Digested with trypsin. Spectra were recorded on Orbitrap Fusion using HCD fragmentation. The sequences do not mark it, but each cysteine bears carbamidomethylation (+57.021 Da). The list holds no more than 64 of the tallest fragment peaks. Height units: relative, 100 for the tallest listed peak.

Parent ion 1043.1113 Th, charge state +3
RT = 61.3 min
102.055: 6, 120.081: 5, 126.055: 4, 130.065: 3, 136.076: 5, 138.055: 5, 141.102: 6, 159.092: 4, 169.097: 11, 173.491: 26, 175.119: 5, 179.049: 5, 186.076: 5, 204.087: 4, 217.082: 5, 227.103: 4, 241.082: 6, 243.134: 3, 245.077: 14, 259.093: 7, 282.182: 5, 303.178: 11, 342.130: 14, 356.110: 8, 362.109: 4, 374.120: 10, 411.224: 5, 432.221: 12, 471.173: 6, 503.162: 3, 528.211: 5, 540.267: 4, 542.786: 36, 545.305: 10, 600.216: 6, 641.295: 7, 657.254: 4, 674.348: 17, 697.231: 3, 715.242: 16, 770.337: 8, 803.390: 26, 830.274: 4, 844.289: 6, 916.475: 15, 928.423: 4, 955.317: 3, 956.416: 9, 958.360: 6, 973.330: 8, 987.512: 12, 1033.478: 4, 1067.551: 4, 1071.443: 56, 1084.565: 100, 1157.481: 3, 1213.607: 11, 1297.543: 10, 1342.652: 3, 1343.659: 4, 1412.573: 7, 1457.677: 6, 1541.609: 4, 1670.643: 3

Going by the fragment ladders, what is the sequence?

Precursor at m/z 1043.1113 and 3+, hence neutral mass 3126.312 Da.

y fragments, read from the C-terminus, starting with one water and one proton (19.018):
y1 175.119: +156.101 = R
y2 303.178: +128.059 = Q
y3 432.221: +129.043 = E
y4 545.305: +113.084 = L/I
y5 674.348: +129.043 = E
y6 803.390: +129.042 = E
y7 916.475: +113.085 = L/I
y8 987.512: +71.037 = A
y9 1084.565: +97.053 = P
y10 1213.607: +129.042 = E
y11 1342.652: +129.045 = E
y12 1457.677: +115.025 = D
Gap between the last y ion and the whole peptide (MH+): 1669.64 = an unresolved gap

Start at 1.007 (a proton) and follow the b series from the N-terminus:
b 641.295: +640.288 = an unresolved gap
b 770.337: +129.042 = E
b 956.416: +186.079 = W
b 1071.443: +115.027 = D
b 1297.543: +226.100 = a gap that fits E + P (order open)
b 1412.573: +115.030 = D
b 1541.609: +129.036 = E
b 1670.643: +129.034 = E

So far the sequence reads [640.288 Da]EWD[226.100 Da]DEEDEEPALEELEQR, with masses in place of the unread parts. L is written for L/I.

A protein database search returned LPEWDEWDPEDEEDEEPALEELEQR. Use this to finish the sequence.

LPEWD weighs 640.286, for the gap of 640.288.
PE weighs 226.095, for the gap of 226.100.
The whole peptide comes to 3126.310 Da, against 3126.312 measured.

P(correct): 0.99
Matched peaks: immonium E = 102.06, internal-PA-CO = 141.10, immonium W = 159.09, internal-PA = 169.10, y1+ = 175.12, internal-DE-CO = 217.08, internal-PE = 227.10, internal-EE-H2O = 241.08, internal-LE = 243.13, internal-DE = 245.08, internal-EE = 259.09, internal-PAL = 282.18, y2+ = 303.18, internal-DPE = 342.13, internal-EDE-H2O = 356.11, internal-EDE = 374.12, internal-EPAL = 411.22, y3+ = 432.22, internal-PEDE = 471.17, internal-EDEE = 503.16, internal-PEWD = 528.21, internal-PALEE = 540.27, y9++ = 542.79, y4+ = 545.31, internal-PEDEE = 600.22, b5+ = 641.30, internal-PEWDE = 657.25, y5+ = 674.35, internal-PEDEED = 715.24, b6+ = 770.34, y6+ = 803.39, y7+ = 916.48, a7+ = 928.42, b7+ = 956.42, y8+ = 987.51, b8+ = 1071.44, y9+ = 1084.57, y10+ = 1213.61, b10+ = 1297.54, y11+ = 1342.65, y11+ iso1 = 1343.66, b11+ = 1412.57, y12+ = 1457.68, b12+ = 1541.61, b13+ = 1670.64